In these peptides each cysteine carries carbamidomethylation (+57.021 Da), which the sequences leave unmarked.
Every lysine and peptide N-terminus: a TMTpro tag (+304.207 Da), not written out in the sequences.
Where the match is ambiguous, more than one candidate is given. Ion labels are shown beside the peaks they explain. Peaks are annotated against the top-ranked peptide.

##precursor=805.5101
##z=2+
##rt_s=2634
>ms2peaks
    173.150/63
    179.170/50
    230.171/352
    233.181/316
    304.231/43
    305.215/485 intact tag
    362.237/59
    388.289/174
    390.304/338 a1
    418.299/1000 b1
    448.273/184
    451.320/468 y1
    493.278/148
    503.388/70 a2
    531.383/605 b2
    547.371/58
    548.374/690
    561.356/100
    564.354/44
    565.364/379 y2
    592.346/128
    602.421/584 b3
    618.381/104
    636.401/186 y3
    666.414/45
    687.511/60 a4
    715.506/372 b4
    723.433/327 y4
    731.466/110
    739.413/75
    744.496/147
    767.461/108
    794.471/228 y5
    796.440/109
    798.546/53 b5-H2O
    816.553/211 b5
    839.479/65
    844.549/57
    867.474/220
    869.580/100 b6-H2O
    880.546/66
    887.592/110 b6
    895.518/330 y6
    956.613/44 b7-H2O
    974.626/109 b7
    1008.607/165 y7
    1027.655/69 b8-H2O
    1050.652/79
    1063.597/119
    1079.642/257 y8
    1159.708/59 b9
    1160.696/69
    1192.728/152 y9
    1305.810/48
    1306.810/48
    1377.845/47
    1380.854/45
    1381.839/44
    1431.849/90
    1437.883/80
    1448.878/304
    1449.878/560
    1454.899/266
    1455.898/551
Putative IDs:
#1 LIALTASANK: 0.99
Modifications: only the fixed ones
Elemental formula: C60[13C]14H130N14[15N]4O20
Cleavages seen: 9 of 9
From protein: Kinetochore-associated protein 1 (KNTC1, P50748)
Protein positions: 319-328
Taxon: Homo sapiens
Measured neutral mass: 1609.006 Da
Stretches of unproven order: none
Probably co-isolated: GMVFGAPVPK [z=2] - b2 493.278, y2 548.374, b3 592.346, b4 739.413, y4 744.496, b5 796.440, b6 867.474, b8 1063.597

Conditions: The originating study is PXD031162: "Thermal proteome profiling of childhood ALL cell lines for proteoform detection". This sample is of Homo sapiens origin. Experimental condition: material: cells; health: childhood B cell precursor acute lymphoblastic leukemia; extract: soluble protein after heat treatment; fraction: 56. Digestion was done with trypsin. Fragmentation: HCD; instrument: Q Exactive HF.